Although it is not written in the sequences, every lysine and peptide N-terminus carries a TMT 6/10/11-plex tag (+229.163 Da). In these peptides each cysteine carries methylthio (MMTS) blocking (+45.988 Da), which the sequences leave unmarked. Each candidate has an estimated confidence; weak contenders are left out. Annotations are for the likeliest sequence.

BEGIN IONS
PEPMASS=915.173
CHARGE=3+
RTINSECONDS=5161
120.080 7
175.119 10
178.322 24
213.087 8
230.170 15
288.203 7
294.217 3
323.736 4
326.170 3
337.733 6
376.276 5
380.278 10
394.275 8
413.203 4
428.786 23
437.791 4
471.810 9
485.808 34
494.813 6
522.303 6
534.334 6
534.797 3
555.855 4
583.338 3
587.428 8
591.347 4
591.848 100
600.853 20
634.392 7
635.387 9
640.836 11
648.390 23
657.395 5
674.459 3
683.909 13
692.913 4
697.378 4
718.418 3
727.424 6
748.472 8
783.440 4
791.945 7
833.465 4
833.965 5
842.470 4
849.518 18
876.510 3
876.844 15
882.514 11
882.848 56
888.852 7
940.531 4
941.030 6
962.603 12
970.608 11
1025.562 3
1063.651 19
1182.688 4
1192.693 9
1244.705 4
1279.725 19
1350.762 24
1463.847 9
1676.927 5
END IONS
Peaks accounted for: 175.12 y1 +R, 288.20 y2 +L, 522.30 y4 +SF, 635.39 y5 +L, 748.47 y6 +L, 849.52 y7 +T, 962.60 y8 +L, 1063.65 y9 +T, 1192.69 y10 +E, 1279.73 y11 +S, 1350.76 y12 +A, 1463.85 y13 +I, 587.43 b1 +K, 294.22 b1(2+), 674.46 b2 +S, 337.73 b2(2+), 394.28 b3(2+) +L, 534.80 b5(2+) +S[+79.9663]N, 640.84 b7(2+) +PD, 697.38 b8(2+) +I, 428.79 b4-H3PO4(2+), 970.61 b5-H3PO4, 485.81 b5-H3PO4(2+), 534.33 b6-H3PO4(2+), 1182.69 b7-H3PO4, 591.85 b7-H3PO4(2+), 648.39 b8-H3PO4(2+), 683.91 b9-H3PO4(2+), 727.42 b10-H3PO4(2+), 791.95 b11-H3PO4(2+), 842.47 b12-H3PO4(2+), 882.51 p-H3PO4(3+), 213.09 internal-PD, 326.17 internal-PDI, 120.08 imm F, 230.17 cleaved tag
Leading candidate: KSLS[+79.9663]NPDIASETLTLLSFLR (prob. 0.99)
Modified residues: phosphorylation on S4; Calculated mass: 2742.4974 Da; Backbone bonds with an ion: 16 of 19; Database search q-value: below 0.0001; Protein match: Rho guanine nucleotide exchange factor 17 (Arhgef17, Q80U35); Protein's organism: Mus musculus; Order not shown by the fragments: S4-N5, P6-D7, S17-F18

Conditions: The sample under study is from Mus musculus. Experimental condition: strain: C57BL/6J; material: quadriceps muscle; extract: TiO2 phosphopeptide enrichment (acetyl-lysine flow-through); sex: male; mixed groups: young, aged, aged + Corylin, pooled reference. The proteins were cleaved with trypsin. Acquired on Orbitrap Fusion Lumos.